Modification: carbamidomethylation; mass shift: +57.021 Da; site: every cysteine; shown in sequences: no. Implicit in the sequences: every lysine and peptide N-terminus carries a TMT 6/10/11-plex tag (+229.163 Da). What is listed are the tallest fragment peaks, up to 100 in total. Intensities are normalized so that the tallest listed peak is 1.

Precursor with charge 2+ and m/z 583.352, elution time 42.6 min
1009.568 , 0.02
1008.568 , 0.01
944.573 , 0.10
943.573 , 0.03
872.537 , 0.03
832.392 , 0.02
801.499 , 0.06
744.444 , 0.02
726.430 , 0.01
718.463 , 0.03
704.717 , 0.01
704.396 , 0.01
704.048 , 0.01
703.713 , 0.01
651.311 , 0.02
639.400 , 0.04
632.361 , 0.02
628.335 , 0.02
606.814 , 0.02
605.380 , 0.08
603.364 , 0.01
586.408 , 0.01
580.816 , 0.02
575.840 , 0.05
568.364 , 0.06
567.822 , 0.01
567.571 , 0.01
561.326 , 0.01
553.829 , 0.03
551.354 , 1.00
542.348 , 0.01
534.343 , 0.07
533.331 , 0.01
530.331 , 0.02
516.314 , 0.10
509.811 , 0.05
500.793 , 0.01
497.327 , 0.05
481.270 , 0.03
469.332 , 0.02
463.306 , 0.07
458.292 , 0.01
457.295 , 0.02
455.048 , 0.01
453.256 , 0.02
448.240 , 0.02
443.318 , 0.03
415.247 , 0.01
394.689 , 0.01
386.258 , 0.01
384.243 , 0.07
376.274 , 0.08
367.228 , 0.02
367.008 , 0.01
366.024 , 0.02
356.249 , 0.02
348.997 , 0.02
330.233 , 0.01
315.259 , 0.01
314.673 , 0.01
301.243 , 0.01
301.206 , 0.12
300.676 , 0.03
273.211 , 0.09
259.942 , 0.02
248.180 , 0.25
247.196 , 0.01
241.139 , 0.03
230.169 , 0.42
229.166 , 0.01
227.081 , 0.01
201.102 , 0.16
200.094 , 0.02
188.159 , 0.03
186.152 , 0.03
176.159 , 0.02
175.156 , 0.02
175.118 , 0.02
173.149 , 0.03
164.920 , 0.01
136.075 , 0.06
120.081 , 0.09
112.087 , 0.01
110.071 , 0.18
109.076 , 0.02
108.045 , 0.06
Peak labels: 230.169 [cleaved tag], 273.211 [a1], 301.206 [b1], 376.274 [y1], 384.243 [b2-CH4SO], 448.240 [b2], 463.306 [y2], 497.327 [b3-CH4SO], 533.331 [a3], 534.343 [y3], 551.354 [p-CH4SO++], 561.326 [b3], 568.364 [b4-CH4SO], 605.380 [y4], 632.361 [b4], 639.400 [b5-CH4SO], 718.463 [y5], 726.430 [b6-CH4SO], 801.499 [y6-CH4SO]
Peptide call: AM[+15.9949]LAASK (90%)
PTMs: oxidation on M2
Intensity explained: 52%
Bonds covered: 6 of 6
Species: Mus musculus
Order not shown by the fragments: none

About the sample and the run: The sample analysed here came from Mus musculus. Experimental condition: material: CD4+ T cell blasts; extract: streptavidin affinity purification; mixed: p110δ-AviTag vs control pull-down, unstimulated vs TCR-stimulated. Proteolysis: trypsin. The fragmentation method was HCD, and the measurements were made on Q Exactive Plus.